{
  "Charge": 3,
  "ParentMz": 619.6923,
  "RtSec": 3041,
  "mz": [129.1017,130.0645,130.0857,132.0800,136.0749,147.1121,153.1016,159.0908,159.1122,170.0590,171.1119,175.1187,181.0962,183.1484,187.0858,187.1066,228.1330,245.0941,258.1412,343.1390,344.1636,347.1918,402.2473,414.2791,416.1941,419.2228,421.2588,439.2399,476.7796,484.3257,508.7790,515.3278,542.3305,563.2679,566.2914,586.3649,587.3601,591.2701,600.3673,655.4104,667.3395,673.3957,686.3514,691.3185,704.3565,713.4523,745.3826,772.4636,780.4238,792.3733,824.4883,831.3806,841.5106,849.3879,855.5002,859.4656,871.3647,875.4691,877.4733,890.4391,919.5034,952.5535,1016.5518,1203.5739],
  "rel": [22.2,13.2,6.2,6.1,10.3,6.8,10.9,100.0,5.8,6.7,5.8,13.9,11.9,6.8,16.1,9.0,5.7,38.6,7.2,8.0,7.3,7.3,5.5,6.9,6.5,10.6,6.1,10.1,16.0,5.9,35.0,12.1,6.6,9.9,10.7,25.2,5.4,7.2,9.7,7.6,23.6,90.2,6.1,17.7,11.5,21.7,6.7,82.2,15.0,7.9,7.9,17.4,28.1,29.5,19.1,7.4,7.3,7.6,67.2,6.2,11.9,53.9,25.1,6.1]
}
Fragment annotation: y1 (175.1187); y3 (402.2473); y4 (515.3278); y5 (586.3649); y6 (673.3957); y7 (772.4636); y8 (919.5034); y9 (1016.5518); y9^2 (508.7790); b2 (187.1066); b6 (600.3673); b7 (713.4523); b8 (841.5106); b8^2 (421.2588); y8-CH4SO (855.5002); y9-CH4SO (952.5535); y9-CH4SO^2 (476.7796); b8-NH3 (824.4883); a2 (159.1122); int(VSA) (258.1412); int(PM[Oxidation]V) (344.1636)
Plausible peptides:
- VSLKTALQPM[Oxidation]VSALNIR (secure)
Error: -0.2 ppm | Matched intensity: 45% | Bond coverage: 11 of 16 | Protein match: Uromodulin (UMOD, P07911) | Observed mass: 1856.055 Da | Order not shown by the fragments: V1-S2, L3-A6, N15-I16

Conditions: Sample organism: Homo sapiens. Sample details: material: urine; method: MStern blot, Q Exactive, 75 min gradient, DDA. Proteins were digested with trypsin. Dissociation method: HCD.